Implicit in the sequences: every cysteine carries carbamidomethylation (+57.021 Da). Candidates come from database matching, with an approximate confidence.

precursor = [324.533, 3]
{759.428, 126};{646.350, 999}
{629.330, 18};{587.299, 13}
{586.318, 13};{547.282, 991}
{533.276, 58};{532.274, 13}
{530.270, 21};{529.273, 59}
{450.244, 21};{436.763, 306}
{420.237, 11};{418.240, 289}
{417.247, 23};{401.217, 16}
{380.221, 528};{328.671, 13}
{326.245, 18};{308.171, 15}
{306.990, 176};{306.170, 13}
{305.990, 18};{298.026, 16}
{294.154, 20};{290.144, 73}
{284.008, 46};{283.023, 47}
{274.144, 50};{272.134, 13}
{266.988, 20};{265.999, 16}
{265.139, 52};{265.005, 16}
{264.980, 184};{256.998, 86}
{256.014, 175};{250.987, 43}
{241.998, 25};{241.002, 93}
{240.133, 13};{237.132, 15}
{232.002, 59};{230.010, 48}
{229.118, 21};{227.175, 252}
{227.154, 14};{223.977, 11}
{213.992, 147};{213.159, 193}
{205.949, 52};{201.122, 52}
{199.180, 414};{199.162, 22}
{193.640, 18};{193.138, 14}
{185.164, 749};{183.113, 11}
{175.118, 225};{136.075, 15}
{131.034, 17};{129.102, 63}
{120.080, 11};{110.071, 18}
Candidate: VLLVEKDR [0.99]
Modifications: none | Molecular formula: C43H78N12O13 | Calculated mass: 970.5811 Da | Matched intensity: 76% | Backbone bonds with an ion: 7 of 7 | Measured neutral mass: 970.577 Da | Residues the ladder does not order: none
What each peak is: y_1 175.118 | y_2 290.144 | y_3 418.240 | y_4 547.282 | y_4²⁺ 274.144 | y_5 646.350 | y_6 759.428 | y_6²⁺ 380.221 | y_7²⁺ 436.763 | b_2 213.159 | b_3 326.245 | y_2-H2O 272.134 | y_3-NH3 401.217 | y_4-H2O 529.273 | y_4-H2O²⁺ 265.139 | y_5-NH3 629.330 | a_2 185.164 | int(LL-CO) 199.180 | int(VE-CO) 201.122 | int(LL) 227.175 | int(VE) 229.118

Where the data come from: The analysed material came from Homo sapiens. Protease used: trypsin. How were the ions fragmented? By HCD.